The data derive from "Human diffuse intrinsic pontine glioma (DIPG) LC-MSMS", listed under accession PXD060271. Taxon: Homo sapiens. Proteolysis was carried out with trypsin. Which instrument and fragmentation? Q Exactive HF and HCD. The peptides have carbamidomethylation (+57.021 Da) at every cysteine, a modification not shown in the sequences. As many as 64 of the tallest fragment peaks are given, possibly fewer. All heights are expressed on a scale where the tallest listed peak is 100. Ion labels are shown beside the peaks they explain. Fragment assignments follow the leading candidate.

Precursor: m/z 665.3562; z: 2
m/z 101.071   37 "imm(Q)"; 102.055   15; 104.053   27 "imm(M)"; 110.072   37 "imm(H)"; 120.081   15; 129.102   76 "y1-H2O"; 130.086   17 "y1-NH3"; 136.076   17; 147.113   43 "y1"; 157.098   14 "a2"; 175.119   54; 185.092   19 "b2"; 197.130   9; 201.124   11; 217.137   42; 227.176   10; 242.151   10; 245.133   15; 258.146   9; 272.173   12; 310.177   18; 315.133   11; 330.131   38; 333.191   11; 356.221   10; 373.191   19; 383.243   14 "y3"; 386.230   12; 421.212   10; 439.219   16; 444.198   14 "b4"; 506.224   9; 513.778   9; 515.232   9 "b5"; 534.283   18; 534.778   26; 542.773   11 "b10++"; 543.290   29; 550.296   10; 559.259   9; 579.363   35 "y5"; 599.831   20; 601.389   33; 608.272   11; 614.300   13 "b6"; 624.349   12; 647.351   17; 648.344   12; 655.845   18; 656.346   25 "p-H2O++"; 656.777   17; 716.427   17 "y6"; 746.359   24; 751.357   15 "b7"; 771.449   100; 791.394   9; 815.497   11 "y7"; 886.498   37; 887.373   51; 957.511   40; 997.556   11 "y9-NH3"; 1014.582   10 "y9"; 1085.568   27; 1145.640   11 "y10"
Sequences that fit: {"SPMQAVHPVHVK": "confident, 99%"}
Molecular formula: C59H96N18O15S; Theoretical neutral mass: 1328.7023 Da; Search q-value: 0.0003; From protein: Forkhead box protein P1 (FOXP1, Q9H334); Organism: Homo sapiens; Measured neutral mass: 1328.698 Da; Order not fixed by the main ion series: S1-P2, P8-V9